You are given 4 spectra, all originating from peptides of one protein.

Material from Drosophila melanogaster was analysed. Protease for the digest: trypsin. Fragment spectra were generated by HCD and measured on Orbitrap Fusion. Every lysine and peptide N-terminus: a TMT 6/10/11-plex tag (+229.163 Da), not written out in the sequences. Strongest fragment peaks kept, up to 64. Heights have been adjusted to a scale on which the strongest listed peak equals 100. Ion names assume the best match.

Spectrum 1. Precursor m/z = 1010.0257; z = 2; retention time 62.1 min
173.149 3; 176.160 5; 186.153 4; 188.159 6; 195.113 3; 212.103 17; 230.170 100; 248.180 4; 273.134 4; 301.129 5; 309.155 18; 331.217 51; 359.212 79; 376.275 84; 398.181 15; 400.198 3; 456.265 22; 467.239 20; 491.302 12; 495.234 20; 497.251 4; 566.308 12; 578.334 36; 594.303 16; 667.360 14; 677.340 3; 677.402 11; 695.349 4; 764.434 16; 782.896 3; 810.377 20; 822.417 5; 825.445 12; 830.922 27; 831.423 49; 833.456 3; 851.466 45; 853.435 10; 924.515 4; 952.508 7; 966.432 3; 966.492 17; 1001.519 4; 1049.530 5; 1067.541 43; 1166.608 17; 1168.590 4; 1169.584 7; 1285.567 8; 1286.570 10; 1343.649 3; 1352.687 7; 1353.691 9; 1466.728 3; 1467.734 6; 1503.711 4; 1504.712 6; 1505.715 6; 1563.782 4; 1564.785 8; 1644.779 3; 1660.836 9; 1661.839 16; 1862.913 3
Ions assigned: y1 +K at 376.28; y2 +D at 491.30; y3 +S at 578.33; y4 +V at 677.40; y5 +S at 764.43; y6 +S at 851.47; y7 +D at 966.49; y8 +T at 1067.54; y9 +V at 1166.61; y10 +W at 1352.69; y11 +N at 1466.73; y12 +P at 1563.78; y13 +P at 1660.84; y13++ at 830.92; b1 +E at 359.21; b2 +P at 456.27; b4 +PN at 667.36; b5 +W at 853.44; b6 +V at 952.51; b8 +TD at 1168.59; y6-H2O at 833.46; y8-H2O at 1049.53; a1 at 331.22; a5 at 825.45; a6 at 924.52; precursor-NH3++ at 1001.52; internal-PP at 195.11; internal-PN at 212.10; internal-NW-CO at 273.13; internal-NW at 301.13; internal-PPN at 309.16; internal-PNW at 398.18; internal-NWV at 400.20; internal-PPNW at 495.23; internal-PNWV at 497.25; internal-PPNWV at 594.30; internal-PPNWVT at 695.35; tag ion at 230.17; y13++ iso1 at 831.42; y10 iso1 at 1353.69; y11 iso1 at 1467.73; y12 iso1 at 1564.79; y13 iso1 at 1661.84
What it could be:
1. EPPNWVTDSSVSDK (very strong, 99%)

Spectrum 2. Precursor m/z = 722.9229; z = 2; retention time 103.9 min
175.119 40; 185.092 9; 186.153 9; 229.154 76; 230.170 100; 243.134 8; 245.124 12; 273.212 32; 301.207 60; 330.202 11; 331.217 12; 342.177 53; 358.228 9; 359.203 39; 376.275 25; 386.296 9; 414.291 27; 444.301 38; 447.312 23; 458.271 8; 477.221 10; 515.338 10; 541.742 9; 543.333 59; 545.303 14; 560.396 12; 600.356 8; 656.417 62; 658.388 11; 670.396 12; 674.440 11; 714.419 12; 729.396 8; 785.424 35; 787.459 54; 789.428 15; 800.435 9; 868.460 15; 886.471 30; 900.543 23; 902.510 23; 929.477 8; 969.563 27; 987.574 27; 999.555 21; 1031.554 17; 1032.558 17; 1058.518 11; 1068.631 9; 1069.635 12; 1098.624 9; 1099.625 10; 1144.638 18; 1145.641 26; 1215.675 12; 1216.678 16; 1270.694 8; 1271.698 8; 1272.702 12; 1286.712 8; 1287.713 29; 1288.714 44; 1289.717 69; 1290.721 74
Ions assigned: y1 +R at 175.12; y3 +PS at 359.20; y4 +V at 458.27; y5 +S at 545.30; y6 +L at 658.39; y7 +M at 789.43; y8 +L at 902.51; y9 +E at 1031.55; y10 +L at 1144.64; b1 +A at 301.21; b2 +L at 414.29; b3 +E at 543.33; b4 +L at 656.42; b5 +M at 787.46; b6 +L at 900.54; b7 +S at 987.57; y2-NH3 at 245.12; y3-NH3 at 342.18; b7-H2O at 969.56; b8-H2O at 1068.63; a1 at 273.21; a2 at 386.30; a3 at 515.34; internal-PS at 185.09; internal-LE at 243.13; tag ion at 230.17; y9 iso1 at 1032.56; b8-H2O iso1 at 1069.64
What it could be:
1. ALELMLSVPSR (very strong, 99%)

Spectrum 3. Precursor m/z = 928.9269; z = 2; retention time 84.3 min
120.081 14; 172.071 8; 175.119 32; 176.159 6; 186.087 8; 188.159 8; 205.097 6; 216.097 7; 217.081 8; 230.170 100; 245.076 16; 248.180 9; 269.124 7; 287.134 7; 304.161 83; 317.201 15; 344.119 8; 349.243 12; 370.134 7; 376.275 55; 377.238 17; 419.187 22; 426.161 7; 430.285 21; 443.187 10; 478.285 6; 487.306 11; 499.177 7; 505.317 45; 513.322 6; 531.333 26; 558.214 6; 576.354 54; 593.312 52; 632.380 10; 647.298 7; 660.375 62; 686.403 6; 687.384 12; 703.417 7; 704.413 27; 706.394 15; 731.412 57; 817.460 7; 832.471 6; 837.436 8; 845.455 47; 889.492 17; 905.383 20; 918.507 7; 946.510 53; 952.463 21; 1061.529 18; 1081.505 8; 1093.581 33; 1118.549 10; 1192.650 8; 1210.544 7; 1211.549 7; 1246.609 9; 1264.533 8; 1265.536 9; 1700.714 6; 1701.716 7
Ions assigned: y1 +R at 175.12; y2 +E at 304.16; y3 +D at 419.19; y5 +ID at 647.30; y7 +EE at 905.38; y10 +IMD at 1264.53; b1 +F at 377.24; b2 +T at 478.29; b3 +D at 593.31; b4 +I at 706.39; b5 +M at 837.44; b6 +D at 952.46; b7 +E at 1081.51; b8 +E at 1210.54; y2-NH3 at 287.13; a1 at 349.24; immonium F at 120.08; tag ion at 230.17; b8 iso1 at 1211.55; y10 iso1 at 1265.54
What it could be:
1. FTDIMDEEIDDER (very strong, 99%)

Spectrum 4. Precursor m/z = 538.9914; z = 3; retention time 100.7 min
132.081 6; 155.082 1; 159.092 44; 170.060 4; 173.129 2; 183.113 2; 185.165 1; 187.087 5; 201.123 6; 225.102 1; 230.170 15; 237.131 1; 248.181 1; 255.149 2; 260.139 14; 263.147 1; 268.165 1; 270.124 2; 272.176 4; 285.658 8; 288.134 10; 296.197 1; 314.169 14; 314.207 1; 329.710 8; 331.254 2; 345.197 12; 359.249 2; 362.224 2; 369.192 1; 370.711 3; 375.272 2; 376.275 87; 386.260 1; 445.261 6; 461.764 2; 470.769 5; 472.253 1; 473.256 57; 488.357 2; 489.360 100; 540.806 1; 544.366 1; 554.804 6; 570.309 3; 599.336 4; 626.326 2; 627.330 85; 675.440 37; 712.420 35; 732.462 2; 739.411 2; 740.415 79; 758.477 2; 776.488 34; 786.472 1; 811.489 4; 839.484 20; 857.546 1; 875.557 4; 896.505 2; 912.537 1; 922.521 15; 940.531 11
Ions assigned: y1 +K at 376.28; y2 +L at 489.36; y3 +W at 675.44; y4 +T at 776.49; y5 +V at 875.56; b1 +D at 345.20; b2 +Q at 473.26; b3 +P at 570.31; b4 +G at 627.33; b5 +L at 740.42; b6 +V at 839.48; b7 +T at 940.53; y1-NH3 at 359.25; y3-NH3++ at 329.71; y4-H2O at 758.48; y5-H2O at 857.55; b7-H2O at 922.52; a2 at 445.26; a4 at 599.34; a5 at 712.42; a6 at 811.49; a7 at 912.54; internal-PG at 155.08; internal-VT-CO at 173.13; internal-VT-H2O at 183.11; internal-VT at 201.12; internal-TW-CO at 260.14; internal-PGL at 268.17; internal-TW-H2O at 270.12; internal-TW at 288.13; internal-LVT-H2O at 296.20; internal-LVT at 314.21; immonium W at 159.09; tag ion at 230.17
What it could be:
1. DQPGLVTWLK (very strong, 99%)

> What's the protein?
Protein Obscurin (Obsc, A8DYP0).